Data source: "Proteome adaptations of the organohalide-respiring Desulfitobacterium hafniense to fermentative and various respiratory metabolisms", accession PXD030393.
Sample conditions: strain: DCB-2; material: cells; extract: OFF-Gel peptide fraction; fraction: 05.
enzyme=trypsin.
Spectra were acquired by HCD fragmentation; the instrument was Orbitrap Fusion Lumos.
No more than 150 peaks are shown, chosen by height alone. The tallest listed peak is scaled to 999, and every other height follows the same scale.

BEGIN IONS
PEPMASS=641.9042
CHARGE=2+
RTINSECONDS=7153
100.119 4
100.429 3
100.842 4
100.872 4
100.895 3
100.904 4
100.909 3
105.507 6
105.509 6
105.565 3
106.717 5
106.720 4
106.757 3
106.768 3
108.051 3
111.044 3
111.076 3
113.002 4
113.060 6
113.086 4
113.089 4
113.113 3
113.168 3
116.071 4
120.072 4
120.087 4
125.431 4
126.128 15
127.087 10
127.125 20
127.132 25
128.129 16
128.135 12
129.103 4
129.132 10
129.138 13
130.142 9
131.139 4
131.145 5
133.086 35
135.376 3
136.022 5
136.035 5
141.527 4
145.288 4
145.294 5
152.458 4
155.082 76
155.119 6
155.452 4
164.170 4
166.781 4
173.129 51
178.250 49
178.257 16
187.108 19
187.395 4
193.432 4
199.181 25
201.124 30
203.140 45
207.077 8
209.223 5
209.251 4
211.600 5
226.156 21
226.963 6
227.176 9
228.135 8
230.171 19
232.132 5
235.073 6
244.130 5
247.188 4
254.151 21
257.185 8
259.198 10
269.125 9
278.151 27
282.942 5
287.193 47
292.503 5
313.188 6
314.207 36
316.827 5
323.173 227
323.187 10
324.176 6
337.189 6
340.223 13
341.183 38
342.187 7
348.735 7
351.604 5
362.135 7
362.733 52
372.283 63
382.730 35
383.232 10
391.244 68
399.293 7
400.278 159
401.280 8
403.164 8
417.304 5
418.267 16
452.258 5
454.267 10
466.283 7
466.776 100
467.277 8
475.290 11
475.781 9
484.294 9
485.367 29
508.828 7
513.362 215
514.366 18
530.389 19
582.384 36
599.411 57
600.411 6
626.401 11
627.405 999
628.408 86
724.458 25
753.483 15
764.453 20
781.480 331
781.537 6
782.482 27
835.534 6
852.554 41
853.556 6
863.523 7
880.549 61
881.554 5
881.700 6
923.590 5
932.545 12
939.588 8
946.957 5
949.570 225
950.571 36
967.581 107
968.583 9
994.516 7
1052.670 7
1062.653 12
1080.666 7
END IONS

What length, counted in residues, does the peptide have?
A total of 11 residues.

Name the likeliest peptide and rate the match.
[TMT6plex]-GILNPGVSLLA
Confidence: high, 99%

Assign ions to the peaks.
reporter ion (126.128); internal PG-CO (127.087); reporter ion (127.125); reporter ion (127.132); reporter ion (128.129); reporter ion (128.135); reporter ion (129.132); reporter ion (129.138); reporter ion (130.142); reporter ion (131.139); reporter ion (131.145); internal PG (155.082); internal SL-CO (173.129); internal VS (187.108); internal IL-CO (199.181); internal SL (201.124); y2 (203.140); internal IL (227.176); internal LN (228.135); intact tag (230.171); internal GVS (244.130); internal PGV (254.151); a1 (259.198); internal NPG (269.125); b1 (287.193); internal SLL (314.207); internal PGVS (341.183); internal PGVS 13C (342.187); a2 (372.283); b2 (400.278); b2 13C (401.280); internal PGVSL (454.267); a3 (485.367); b3 (513.362); b3 13C (514.366); a4 (599.411); a4 13C (600.411); b4 (627.405); b4 13C (628.408); b5 (724.458); a6 (753.483); b6-NH3 (764.453); b6 (781.480); b6 13C (782.482); a7 (852.554); a7 13C (853.556); b7-NH3 (863.523); b7 (880.549); b7 13C (881.554); a8 (939.588); b8-H2O (949.570); b8-H2O 13C (950.571); b8 (967.581); b8 13C (968.583); a9 (1052.670); b9-H2O (1062.653); b9 (1080.666)

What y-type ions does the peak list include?
y2.

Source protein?
FAD linked oxidase domain protein (Dhaf_4383, B8FVI6), residues 420 to 430.